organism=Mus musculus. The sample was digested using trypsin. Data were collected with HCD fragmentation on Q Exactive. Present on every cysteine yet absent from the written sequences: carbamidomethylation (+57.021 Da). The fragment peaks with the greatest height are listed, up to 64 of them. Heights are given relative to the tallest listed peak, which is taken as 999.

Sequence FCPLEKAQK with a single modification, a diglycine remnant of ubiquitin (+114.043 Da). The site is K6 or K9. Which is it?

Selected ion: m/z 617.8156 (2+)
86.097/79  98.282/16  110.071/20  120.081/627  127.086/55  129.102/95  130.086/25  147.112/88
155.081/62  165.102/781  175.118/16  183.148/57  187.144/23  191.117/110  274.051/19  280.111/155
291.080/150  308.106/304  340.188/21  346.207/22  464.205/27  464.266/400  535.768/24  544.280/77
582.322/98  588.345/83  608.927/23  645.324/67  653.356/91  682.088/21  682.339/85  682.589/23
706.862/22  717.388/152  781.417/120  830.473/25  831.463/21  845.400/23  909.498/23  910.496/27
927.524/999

For y1 at 147.112 and y3 at 346.207, K6 gives a match and placement on K9 gives none. With the modification at K6, the peptide reads FCPLEK(gg)AQK.

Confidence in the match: 0.99
Fragment matches:
m/z 147.11: y1
m/z 346.21: y3
m/z 588.35: y4
m/z 717.39: y5
m/z 830.47: y6
m/z 927.52: y7
m/z 464.27: y7^2+
m/z 544.28: y8^2+
m/z 308.11: b2
m/z 129.10: y1-H2O
m/z 130.09: y1-NH3
m/z 910.50: y7-NH3
m/z 280.11: a2
m/z 340.19: PLE internal
m/z 582.32: PLEK(gg) internal
m/z 653.36: PLEK(gg)A internal
m/z 781.42: PLEK(gg)AQ internal
m/z 86.10: L/I immonium
m/z 120.08: F immonium